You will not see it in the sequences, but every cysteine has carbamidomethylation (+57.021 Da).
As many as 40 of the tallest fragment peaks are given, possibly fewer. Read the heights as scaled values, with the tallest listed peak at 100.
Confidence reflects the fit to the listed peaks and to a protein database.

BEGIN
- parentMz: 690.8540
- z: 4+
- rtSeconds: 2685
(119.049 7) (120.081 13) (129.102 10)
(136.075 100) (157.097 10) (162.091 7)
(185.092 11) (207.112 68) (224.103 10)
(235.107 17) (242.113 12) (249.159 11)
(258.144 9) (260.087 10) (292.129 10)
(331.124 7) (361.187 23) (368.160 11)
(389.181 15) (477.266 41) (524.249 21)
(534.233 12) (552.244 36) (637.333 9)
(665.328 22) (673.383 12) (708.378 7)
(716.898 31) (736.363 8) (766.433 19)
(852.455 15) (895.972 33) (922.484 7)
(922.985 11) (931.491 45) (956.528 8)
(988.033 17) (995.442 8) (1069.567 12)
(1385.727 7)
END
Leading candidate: YAPSGFYIASGDVSGKLRIWDTTQK, 0.90
PTMs: none; Elemental formula: C126H190N32O38; Calculated mass: 2759.3919 Da; Mass error: -1.8 ppm; Taxon: Homo sapiens
Peak labels: 136.075 [imm Y]; 207.112 [a2]; 931.491 [y17^2]; 477.266 [y4]; 552.244 [int PSGFY]; 895.972 [y16^2]; 716.898 [y12^2]; 665.328 [int PSGFYI]; 766.433 [y13^2]; 988.033 [y18^2]; 235.107 [b2]; 389.181 [int PSGF]; 852.455 [y15^2]; 120.081 [imm F]; 242.113 [int PSG]; 1069.567 [y19^2]; 673.383 [y11^2]; 368.160 [int GFY]; 922.985 [y17-NH3^2]; 185.092 [int PS]; 224.103 [int PSG-H2O]; 129.102 [y1-H2O]; 292.129 [int SGF]; 260.087 [int SGD]; 157.097 [int PS-CO]; 258.144 [y2-NH3]; 922.484 [y17-H2O^2]; 331.124 [int ASGD]; 708.378 [y12-NH3^2]

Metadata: The sample is from Homo sapiens. The sample was digested using trypsin. Which fragmentation method? HCD.